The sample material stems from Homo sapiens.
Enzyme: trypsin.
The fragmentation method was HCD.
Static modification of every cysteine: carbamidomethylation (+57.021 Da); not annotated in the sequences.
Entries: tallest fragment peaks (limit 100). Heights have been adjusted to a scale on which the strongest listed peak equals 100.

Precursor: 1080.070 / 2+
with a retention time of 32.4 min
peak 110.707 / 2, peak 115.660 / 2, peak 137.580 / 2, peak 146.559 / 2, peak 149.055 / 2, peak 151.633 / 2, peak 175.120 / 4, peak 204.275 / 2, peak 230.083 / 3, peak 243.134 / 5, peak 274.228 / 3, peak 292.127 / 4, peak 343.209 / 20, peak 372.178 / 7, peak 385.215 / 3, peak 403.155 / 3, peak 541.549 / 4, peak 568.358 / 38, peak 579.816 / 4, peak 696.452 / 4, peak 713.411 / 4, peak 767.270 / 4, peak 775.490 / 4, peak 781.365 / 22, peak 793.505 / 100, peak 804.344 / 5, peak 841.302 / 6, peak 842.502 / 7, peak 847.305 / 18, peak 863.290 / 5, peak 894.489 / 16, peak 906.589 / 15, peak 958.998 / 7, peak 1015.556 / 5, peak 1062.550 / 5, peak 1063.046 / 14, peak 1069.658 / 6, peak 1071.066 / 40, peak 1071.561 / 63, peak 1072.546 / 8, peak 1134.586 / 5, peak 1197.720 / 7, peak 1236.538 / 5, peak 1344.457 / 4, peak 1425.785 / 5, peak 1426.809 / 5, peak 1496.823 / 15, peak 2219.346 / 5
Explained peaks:
y1 175.12
b2 243.13
y3 343.21
b3 372.18
y5 568.36
y6 696.45
y12++ 713.41
y7 793.51
y15++ 894.49
y8 906.59
y16++ 959.00
y17++ 1015.56
y9 1069.66
p-H2O++ 1071.07
p-NH3++ 1071.56
y10 1197.72
b10-NH3 1236.54
y12 1425.79
y13 1496.82
Peptide call: ELEYQANNQYIPKPKPAR [confident]
Molecular formula: C97H151N27O29 | Calculated monoisotopic mass: 2158.1171 Da | Source protein: UDP-glucuronic acid decarboxylase 1 (UXS1, Q8NBZ7) | Taxon: Homo sapiens